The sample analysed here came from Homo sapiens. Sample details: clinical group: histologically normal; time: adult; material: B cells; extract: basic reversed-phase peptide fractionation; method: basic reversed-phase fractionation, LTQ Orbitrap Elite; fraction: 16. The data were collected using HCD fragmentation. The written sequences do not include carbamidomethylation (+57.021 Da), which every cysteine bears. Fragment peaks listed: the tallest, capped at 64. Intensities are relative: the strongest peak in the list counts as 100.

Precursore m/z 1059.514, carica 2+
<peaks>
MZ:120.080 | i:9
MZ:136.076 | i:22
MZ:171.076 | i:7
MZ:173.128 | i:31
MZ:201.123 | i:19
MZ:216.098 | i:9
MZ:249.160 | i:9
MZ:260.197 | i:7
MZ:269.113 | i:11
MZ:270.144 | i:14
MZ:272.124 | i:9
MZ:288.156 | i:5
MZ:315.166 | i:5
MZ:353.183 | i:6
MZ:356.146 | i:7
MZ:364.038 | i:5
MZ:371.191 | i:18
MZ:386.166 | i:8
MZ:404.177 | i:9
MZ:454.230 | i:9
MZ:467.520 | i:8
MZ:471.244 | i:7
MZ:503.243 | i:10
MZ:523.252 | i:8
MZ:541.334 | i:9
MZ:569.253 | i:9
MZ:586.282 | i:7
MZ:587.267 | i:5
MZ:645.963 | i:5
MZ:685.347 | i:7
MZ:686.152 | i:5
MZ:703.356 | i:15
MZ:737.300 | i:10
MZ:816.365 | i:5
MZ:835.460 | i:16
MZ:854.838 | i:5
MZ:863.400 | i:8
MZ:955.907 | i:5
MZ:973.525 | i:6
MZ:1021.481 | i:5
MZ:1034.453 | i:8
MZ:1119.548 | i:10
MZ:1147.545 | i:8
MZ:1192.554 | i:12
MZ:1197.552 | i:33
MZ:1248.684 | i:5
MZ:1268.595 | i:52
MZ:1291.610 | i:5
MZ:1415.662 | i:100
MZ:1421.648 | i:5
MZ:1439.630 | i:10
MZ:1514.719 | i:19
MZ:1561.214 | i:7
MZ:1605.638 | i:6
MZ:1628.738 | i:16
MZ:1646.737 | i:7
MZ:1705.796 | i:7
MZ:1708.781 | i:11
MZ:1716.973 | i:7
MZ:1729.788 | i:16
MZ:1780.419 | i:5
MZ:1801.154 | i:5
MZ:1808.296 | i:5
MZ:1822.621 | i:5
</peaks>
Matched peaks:
ion	m/z
y12	1415.662
y11	1268.595
y10	1197.552
a2	173.128
imm(Y)	136.076
b2	201.123
y13	1514.719
b4-H2O	371.191
y7	835.460
y15	1729.788
b7	703.356
b3-H2O	270.144
y2	269.113
b13	1439.630
imm(F)	120.080
int TN	216.098
int STTN	404.177
b7-H2O	685.347
b6-H2O	586.282
b6-NH3	587.267
int TNV	315.166
b3	288.156
b13-H2O	1421.648
First choice: SLSTTNVFACSDRPTVIYS
Posterior probability: 0.99
PTMs: only the fixed ones; Elemental formula: C91H144N24O32S; Monoisotopic mass: 2117.0099 Da; From protein: DNA damage-binding protein 1 (DDB1, Q16531); Organism: Homo sapiens